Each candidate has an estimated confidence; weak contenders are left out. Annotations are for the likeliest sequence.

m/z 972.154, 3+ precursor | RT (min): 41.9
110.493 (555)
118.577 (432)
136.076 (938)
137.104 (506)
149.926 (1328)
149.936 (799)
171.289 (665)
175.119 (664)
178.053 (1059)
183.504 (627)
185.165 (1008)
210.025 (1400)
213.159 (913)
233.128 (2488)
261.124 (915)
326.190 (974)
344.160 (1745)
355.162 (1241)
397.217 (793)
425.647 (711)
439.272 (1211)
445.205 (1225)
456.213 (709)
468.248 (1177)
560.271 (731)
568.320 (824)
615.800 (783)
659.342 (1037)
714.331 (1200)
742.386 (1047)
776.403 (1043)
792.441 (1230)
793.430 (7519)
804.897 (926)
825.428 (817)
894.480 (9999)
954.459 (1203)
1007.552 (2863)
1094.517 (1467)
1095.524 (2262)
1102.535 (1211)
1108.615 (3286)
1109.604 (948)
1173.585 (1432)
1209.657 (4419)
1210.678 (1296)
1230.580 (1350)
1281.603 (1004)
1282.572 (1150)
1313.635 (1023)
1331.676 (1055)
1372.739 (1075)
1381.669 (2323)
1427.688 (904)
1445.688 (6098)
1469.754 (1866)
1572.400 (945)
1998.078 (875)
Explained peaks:
326.19 y3
439.27 y4
568.32 y5
793.43 y7
397.22 y7^2
894.48 y8
1007.55 y9
1108.62 y10
1209.66 y11
1372.74 y12
1469.75 y13
213.16 b2
742.39 b6
1102.54 b9
1173.59 b10
1230.58 b11
615.80 b11^2
1445.69 b13
954.46 b17^2
776.40 y7-17
1313.64 b12-18
1427.69 b13-18
714.33 b13-18^2
185.17 a2
233.13 internal-PY-28
261.12 internal-PY
355.16 internal-PQE
468.25 internal-PQEI
136.08 immonium Y
Likeliest peptide: IVQTYHVNM(ox)AGTNPYTTITPQEINGK(+8)
Estimated confidence: 0.98
Calculated monoisotopic mass: 2913.4422 Da; Matched intensity: 67%; Species: Homo sapiens; Observed mass: 2913.440 Da; Stretches of unproven order: I1-V2, Q3-H6, V7-M9, T12-N13, P20-Q21, N24-K26

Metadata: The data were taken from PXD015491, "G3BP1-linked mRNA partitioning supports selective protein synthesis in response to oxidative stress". The material is from Homo sapiens. Sample conditions: strain: PC-3; material: cells; extract: streptavidin pull-down of APEX-biotinylated proteins; silac mix: light empty-vector APEX control and heavy APEX-G3BP1. The protease here was trypsin. Note that the data were acquired on Orbitrap Fusion Lumos with HCD fragmentation.